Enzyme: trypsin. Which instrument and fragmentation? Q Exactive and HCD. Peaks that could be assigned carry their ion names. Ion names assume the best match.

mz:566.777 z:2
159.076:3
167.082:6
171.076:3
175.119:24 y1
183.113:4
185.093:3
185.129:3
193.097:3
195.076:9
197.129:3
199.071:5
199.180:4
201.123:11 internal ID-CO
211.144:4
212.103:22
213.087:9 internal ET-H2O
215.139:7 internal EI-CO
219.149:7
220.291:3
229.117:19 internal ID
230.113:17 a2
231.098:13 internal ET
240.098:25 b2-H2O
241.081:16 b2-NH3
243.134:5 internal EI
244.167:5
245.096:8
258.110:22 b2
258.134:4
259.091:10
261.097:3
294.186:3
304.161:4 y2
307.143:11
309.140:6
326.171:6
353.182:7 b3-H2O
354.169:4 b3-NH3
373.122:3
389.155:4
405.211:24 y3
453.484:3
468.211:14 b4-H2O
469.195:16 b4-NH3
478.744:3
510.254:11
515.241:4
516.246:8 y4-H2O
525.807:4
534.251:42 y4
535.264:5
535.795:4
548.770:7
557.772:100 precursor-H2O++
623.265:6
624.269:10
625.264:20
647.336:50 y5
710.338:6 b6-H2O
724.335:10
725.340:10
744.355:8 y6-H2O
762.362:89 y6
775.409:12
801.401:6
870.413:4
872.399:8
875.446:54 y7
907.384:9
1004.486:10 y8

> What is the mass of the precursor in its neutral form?
It comes to 1131.539 Da, via (m/z − 1.00728) × 2.

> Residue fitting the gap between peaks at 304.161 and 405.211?
Here the gap is 101.050, a match for threonine (T) with its residue mass of 101.048.

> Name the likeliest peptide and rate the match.
QEIDLETER
Confidence in the match: 0.99
Next best: none in contention